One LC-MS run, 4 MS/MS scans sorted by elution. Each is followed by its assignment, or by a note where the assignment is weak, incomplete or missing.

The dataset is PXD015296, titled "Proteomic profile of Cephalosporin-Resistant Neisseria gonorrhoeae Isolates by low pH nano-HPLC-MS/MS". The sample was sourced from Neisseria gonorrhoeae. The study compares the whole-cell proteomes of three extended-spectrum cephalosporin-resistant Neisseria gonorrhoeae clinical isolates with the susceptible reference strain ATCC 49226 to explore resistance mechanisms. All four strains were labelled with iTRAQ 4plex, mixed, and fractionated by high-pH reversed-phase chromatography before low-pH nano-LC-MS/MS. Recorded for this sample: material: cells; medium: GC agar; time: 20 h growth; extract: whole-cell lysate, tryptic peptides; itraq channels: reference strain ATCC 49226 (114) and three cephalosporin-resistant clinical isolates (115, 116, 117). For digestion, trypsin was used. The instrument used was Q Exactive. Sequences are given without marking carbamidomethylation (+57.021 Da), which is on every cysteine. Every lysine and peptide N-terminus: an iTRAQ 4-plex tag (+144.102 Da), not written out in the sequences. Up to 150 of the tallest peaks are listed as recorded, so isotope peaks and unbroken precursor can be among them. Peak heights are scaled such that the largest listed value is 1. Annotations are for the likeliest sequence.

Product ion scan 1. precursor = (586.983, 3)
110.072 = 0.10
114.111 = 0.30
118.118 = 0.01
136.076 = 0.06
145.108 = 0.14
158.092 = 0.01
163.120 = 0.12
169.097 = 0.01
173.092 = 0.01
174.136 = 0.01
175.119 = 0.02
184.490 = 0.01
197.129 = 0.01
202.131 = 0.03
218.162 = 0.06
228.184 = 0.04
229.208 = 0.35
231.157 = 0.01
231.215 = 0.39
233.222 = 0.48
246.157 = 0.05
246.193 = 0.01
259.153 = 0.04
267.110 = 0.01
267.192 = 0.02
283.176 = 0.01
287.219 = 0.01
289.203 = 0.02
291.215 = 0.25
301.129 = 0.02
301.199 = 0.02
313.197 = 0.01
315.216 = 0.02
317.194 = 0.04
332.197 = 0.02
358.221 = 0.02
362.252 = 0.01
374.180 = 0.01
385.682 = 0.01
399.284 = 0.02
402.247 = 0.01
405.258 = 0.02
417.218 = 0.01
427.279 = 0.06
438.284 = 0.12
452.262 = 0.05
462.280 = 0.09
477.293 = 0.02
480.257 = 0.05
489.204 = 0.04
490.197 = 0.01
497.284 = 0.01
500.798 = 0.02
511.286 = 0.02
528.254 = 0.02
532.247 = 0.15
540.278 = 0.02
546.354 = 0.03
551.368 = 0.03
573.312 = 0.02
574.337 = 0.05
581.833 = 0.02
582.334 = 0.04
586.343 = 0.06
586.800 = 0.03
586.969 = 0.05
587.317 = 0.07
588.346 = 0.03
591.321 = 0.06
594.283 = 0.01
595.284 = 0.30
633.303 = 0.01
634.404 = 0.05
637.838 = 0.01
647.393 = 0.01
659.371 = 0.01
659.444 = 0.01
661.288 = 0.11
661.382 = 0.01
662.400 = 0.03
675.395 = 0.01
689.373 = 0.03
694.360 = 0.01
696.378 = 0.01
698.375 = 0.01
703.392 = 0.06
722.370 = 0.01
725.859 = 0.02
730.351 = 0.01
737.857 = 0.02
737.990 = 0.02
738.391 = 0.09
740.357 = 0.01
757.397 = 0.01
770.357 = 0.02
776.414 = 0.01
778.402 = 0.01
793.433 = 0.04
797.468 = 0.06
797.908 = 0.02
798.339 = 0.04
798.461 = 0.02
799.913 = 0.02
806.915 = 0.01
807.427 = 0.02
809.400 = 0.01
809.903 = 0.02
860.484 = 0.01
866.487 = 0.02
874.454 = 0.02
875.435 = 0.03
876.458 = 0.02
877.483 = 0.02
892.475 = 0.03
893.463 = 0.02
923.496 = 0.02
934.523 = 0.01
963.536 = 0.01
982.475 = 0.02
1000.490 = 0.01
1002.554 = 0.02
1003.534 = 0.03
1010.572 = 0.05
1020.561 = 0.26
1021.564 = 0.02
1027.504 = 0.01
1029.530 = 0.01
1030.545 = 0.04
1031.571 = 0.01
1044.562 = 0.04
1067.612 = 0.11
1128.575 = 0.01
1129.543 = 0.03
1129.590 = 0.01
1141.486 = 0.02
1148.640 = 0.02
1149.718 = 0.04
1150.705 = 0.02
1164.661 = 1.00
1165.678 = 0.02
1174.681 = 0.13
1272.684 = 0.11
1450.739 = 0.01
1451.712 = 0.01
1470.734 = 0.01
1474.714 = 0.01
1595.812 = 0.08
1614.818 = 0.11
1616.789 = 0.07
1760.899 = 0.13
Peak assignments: 291.215 (y1), 405.258 (y2), 462.280 (y3), 591.321 (y4), 738.391 (y5), 1067.612 (y7), 1164.661 (y8), 757.397 (y11++), 246.157 (b1), 317.194 (b2), 480.257 (b3), 595.284 (b4), 511.286 (b7++), 573.312 (y4-H2O), 497.284 (y6-NH3++), 1451.712 (b11-NH3), 725.859 (b11-H2O++), 218.162 (a1), 452.262 (a3), 427.279 (PGK internal), 477.293 (GKF internal), 703.392 (PGKFE internal), 136.076 (immonium Y), 145.108 (whole tag), 114.111 (reporter ion)
Assignment: TAYDPGKFEGNK [high, 99%]
Formula: C71[13C]9H123N18[15N]3O23; Calculated monoisotopic mass: 1757.9314 Da; Matched intensity: 37%; Cleavage: one end was not made by the enzyme

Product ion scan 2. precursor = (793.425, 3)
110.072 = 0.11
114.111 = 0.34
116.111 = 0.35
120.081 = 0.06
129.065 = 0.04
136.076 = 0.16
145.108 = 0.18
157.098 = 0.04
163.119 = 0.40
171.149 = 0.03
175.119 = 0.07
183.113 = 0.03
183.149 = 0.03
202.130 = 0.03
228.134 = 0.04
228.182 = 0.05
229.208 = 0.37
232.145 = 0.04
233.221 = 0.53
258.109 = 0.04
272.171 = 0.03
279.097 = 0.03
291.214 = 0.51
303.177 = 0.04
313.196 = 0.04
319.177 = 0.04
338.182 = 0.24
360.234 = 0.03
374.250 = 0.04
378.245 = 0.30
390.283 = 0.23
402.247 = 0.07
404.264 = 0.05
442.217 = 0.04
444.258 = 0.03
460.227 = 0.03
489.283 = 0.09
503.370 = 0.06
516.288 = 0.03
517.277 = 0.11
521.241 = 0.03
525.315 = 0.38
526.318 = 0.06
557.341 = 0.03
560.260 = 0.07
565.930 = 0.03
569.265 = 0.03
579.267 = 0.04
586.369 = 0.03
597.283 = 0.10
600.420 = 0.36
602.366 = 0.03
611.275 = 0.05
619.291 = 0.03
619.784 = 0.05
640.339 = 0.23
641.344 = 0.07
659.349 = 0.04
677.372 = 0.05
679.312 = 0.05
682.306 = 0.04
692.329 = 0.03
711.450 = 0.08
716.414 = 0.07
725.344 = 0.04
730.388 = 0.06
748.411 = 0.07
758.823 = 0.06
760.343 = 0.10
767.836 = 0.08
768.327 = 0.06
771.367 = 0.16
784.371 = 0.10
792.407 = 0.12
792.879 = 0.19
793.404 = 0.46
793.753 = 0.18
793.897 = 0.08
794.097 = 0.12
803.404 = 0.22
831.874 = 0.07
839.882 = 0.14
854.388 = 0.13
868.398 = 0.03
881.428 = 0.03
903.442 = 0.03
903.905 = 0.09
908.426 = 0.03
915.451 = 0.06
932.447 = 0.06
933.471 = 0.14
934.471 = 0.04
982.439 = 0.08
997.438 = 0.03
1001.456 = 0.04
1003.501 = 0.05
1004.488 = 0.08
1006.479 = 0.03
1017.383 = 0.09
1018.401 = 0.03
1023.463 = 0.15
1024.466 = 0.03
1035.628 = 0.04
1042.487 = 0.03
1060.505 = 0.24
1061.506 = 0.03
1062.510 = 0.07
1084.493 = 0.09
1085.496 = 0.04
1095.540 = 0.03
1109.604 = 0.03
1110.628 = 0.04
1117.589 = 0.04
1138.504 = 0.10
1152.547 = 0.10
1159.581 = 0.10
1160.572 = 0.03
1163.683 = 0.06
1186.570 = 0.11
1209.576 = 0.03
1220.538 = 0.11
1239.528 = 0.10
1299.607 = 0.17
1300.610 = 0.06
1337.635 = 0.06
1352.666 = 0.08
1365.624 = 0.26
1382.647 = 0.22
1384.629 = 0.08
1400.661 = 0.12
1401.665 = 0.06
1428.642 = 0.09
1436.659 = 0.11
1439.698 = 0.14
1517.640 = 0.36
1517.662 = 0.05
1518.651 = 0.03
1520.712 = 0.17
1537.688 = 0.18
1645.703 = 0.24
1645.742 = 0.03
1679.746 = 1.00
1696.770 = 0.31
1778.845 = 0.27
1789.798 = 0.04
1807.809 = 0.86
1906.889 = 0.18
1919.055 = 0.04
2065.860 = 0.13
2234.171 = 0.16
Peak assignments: -
Assignment: no confident match

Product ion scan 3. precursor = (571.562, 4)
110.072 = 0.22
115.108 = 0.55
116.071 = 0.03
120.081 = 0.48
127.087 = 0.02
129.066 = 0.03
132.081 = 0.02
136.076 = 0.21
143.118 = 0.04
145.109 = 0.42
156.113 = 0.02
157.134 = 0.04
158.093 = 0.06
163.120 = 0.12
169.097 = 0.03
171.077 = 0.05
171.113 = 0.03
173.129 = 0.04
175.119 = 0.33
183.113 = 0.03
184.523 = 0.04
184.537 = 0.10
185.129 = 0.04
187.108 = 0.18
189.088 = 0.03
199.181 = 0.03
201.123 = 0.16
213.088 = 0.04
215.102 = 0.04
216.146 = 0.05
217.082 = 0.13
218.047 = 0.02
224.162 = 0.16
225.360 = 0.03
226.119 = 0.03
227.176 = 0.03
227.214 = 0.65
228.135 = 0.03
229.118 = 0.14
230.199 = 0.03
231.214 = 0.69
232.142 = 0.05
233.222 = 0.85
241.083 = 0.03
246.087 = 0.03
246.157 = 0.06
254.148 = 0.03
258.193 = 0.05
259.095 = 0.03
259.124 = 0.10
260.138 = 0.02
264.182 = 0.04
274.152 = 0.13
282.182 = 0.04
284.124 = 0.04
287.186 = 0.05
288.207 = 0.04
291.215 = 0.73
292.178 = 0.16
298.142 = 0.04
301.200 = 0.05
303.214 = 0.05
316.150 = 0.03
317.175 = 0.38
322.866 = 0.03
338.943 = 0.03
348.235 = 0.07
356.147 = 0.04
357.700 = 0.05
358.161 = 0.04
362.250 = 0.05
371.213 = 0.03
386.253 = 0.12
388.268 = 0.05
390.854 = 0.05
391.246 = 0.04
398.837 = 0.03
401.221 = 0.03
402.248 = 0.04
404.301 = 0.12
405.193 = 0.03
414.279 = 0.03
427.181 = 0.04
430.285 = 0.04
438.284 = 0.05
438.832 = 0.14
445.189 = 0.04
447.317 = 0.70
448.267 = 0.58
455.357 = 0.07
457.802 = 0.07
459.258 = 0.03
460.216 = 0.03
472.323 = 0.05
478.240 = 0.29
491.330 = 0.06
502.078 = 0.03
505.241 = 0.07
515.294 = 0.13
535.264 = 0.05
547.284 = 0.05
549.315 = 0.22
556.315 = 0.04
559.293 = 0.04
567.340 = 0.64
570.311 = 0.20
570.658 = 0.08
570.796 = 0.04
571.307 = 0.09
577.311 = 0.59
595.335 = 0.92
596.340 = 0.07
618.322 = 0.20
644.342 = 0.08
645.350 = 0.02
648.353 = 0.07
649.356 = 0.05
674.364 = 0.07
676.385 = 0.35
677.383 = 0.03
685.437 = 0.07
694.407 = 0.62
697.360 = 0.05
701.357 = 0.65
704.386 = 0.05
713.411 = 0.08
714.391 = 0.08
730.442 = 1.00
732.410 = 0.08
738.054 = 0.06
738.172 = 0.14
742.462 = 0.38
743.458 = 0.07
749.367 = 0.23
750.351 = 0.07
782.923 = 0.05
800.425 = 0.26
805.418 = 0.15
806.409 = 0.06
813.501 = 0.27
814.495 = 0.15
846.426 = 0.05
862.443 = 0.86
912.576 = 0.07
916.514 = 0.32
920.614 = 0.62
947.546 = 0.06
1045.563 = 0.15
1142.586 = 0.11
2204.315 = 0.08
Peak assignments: 175.119 (y1), 447.317 (y2), 224.162 (y2++), 730.442 (y5), 916.514 (y6), 1045.563 (y7), 292.178 (b1), 391.246 (b2), 448.267 (b3), 595.335 (b4), 694.407 (b5), 158.093 (y1-NH3), 430.285 (y2-NH3), 713.411 (y5-NH3), 264.182 (a1), 567.340 (a4), 571.307 (prec++++), 284.124 (PAD internal), 298.142 (VTD-H2O internal), 316.150 (VTD internal), 358.161 (VEE internal), 120.081 (immonium F), 145.109 (whole tag), 115.108 (reporter ion), 596.340 (b4 isotope)
Assignment: FVGFVVTDVEEWPADKR with an M+1 precursor [fairly high, 90%]
Formula: C101[13C]6H160N24[15N]2O29; Calculated monoisotopic mass: 2281.1987 Da; Matched intensity: 34%

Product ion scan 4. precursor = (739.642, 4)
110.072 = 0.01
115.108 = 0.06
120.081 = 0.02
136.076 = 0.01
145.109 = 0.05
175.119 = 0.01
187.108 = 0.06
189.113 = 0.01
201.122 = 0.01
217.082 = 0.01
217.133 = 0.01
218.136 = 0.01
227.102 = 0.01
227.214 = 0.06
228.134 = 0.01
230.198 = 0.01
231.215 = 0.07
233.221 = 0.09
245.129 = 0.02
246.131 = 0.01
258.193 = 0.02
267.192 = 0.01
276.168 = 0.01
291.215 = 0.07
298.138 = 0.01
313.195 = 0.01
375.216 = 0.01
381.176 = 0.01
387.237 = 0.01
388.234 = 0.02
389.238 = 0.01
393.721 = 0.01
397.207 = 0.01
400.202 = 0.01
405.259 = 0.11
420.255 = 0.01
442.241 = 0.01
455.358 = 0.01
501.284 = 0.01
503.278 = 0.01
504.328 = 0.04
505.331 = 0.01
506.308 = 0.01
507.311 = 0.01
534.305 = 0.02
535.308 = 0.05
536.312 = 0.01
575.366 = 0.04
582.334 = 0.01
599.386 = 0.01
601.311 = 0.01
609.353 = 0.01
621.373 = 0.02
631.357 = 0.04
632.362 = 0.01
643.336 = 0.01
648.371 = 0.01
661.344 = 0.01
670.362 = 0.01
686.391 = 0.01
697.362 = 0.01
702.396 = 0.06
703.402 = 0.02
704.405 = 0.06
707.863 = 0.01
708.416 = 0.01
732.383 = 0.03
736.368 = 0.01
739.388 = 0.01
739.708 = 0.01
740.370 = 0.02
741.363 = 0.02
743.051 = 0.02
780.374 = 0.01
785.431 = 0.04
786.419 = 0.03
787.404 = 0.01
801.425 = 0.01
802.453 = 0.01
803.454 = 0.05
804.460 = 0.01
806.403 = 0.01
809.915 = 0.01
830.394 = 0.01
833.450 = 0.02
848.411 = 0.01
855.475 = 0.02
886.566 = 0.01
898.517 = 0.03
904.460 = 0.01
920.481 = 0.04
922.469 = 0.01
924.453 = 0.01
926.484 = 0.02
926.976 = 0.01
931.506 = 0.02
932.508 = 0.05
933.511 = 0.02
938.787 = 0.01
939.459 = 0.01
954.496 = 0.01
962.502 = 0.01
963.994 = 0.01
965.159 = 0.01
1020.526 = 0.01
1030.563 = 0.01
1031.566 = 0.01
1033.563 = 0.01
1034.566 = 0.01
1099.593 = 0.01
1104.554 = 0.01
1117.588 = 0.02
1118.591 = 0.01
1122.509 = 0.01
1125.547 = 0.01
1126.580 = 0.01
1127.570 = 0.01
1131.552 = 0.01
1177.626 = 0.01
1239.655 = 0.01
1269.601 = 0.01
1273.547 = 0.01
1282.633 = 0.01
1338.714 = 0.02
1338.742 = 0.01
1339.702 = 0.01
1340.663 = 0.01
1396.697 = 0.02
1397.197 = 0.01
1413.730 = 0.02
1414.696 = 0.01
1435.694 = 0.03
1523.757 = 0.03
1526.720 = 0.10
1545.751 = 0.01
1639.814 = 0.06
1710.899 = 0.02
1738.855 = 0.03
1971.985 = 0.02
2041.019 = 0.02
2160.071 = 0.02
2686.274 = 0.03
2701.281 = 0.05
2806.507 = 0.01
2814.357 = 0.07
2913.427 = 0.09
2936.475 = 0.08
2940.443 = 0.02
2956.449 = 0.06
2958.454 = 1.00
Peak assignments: 291.215 (y1), 504.328 (y3), 575.366 (y4), 704.405 (y5), 833.450 (y6), 920.481 (y7), 1033.563 (y8), 609.353 (y10++), 1020.526 (y18++), 258.193 (b1), 405.259 (b2), 631.357 (b4), 702.396 (b5), 803.454 (b6), 1030.563 (b8), 1117.588 (b9), 1526.720 (b13), 1639.814 (b14), 1738.855 (b15), 388.234 (y2-NH3), 686.391 (y5-H2O), 954.496 (y17-H2O++), 1340.663 (y24-H2O++), 785.431 (b6-H2O), 898.517 (b7-H2O), 1099.593 (b9-H2O), 230.198 (a1), 298.138 (PEA internal), 120.081 (immonium F), 145.109 (whole tag), 115.108 (reporter ion), 389.238 (y2-NH3 isotope), 505.331 (y3 isotope), 632.362 (b4 isotope), 703.402 (b5 isotope), 804.460 (b6 isotope), 1031.566 (b8 isotope), 1034.566 (y8 isotope), 1118.591 (b9 isotope)
Assignment: LFPEATLNSEGSNIVLALSEEAVNK plus a sodium ion in place of a proton (+21.982 Da), site not determined [fairly high, 90%]